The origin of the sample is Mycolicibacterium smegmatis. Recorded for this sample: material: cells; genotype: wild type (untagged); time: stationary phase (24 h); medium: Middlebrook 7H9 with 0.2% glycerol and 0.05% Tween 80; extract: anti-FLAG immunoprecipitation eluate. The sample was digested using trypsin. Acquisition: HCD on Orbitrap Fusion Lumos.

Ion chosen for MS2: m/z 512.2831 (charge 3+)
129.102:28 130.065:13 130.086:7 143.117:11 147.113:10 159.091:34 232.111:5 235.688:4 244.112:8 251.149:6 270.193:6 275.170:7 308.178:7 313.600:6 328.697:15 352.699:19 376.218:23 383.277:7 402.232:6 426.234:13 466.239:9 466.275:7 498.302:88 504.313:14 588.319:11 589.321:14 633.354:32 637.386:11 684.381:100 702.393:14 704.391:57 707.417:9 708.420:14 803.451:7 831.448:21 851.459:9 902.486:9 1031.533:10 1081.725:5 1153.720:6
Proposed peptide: RIIDWFAEKTQK [99%]
Calculated monoisotopic mass: 1533.8304 Da
Precursor mass error: -1.9 ppm
Backbone bonds with an ion: 10 of 11
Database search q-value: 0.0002
Measured neutral mass: 1533.827 Da
Order not fixed by the main ion series: R1-I2
Peak identities:
mz,ion
147.113,y1
275.170,y2
376.218,y3
504.313,y4
633.354,y5
704.391,y6
352.699,y6(2+)
851.459,y7
426.234,y7(2+)
270.193,b2
383.277,b3
498.302,b4
684.381,b5
831.448,b6
902.486,b7
1031.533,b8
129.102,y1-H2O
130.086,y1-NH3
308.178,y5-H2O(2+)
803.451,a6
159.091,immonium W